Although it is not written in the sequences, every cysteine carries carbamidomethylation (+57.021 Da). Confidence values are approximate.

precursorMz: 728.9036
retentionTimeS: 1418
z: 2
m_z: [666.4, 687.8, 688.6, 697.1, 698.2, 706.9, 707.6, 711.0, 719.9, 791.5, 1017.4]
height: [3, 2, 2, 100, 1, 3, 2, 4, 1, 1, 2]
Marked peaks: 666.4: b6
Best hit: VALRPEM(ox)TPSLAR 0.60

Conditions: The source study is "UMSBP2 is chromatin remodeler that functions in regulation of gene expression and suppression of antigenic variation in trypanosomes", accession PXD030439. The sample derives from Trypanosoma brucei. Peptides were generated by digestion with trypsin. The instrument was LTQ Orbitrap, and the fragmentation method was CID. Fragment masses are of low resolution, good to about 0.5 m/z.